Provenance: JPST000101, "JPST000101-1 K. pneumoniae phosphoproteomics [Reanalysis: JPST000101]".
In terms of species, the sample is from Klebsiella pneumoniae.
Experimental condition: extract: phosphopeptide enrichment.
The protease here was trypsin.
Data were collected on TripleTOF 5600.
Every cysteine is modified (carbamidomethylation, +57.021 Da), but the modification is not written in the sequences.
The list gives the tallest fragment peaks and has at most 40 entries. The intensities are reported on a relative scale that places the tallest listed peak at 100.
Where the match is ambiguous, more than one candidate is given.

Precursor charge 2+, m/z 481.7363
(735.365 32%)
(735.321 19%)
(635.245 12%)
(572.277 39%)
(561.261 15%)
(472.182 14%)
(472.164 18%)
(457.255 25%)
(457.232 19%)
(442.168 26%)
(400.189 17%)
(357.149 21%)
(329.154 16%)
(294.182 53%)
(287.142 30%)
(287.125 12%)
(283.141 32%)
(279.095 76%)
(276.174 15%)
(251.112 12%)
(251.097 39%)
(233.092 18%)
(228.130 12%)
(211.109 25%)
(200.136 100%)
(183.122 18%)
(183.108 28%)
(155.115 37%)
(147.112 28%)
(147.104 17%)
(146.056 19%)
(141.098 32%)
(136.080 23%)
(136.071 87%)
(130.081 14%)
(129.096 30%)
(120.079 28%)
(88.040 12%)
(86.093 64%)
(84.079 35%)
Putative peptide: NIYDYFK
Estimated confidence: 95%
Error: +3.6 ppm; Intensity explained: 36%; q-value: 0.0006; Observed mass: 961.458 Da
Annotation:
- immonium K-NH3, 84.079
- immonium L/I, 86.093
- immonium D, 88.040
- immonium F, 120.079
- y1, 147.112
- a2, 200.136
- b2-NH3, 211.109
- b2, 228.130
- y2, 294.182
- y4, 572.277
- y5, 735.321